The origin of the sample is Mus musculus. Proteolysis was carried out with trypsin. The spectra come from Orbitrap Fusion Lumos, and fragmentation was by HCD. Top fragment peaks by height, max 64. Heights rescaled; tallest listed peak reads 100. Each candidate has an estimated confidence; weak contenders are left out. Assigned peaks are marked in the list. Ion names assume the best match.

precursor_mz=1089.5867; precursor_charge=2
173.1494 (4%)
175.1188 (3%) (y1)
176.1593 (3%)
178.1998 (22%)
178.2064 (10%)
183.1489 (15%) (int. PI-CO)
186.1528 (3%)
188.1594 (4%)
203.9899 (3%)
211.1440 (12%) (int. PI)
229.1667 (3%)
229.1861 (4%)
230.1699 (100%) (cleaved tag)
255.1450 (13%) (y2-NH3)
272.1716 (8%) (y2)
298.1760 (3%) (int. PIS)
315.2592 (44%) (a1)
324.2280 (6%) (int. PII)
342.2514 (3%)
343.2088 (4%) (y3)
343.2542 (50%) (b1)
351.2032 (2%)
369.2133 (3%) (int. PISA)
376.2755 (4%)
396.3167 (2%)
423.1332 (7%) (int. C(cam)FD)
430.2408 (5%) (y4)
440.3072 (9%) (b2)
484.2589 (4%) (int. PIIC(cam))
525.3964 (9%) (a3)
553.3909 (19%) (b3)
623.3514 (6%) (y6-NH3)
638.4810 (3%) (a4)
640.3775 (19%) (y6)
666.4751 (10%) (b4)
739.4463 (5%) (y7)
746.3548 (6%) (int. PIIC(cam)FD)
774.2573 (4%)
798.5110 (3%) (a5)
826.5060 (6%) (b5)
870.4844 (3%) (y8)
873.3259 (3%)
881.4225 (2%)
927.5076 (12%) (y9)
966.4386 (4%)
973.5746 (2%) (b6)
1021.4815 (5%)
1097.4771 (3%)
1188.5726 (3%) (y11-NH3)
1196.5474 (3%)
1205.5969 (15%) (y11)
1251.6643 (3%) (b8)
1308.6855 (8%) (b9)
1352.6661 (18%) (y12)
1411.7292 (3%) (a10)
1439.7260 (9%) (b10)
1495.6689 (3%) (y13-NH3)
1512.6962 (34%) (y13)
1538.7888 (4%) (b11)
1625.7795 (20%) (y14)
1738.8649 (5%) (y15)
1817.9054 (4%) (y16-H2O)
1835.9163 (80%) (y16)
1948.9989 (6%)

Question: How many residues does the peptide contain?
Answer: The peptide is 17 residues long.

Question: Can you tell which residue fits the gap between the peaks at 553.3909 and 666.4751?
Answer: Observed 113.0842, residue mass 113.0841, matched to leucine or isoleucine (L/I).

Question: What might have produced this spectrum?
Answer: {"(tmt)-LPIIC(cam)FDYGMVPISAPR": "99%"}

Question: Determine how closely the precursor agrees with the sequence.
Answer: The expected m/z is 1089.5863, making the error +0.4 ppm.

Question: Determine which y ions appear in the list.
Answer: y1, y2, y3, y4, y6, y7, y8, y9, y11, y12, y13, y14, y15 and y16.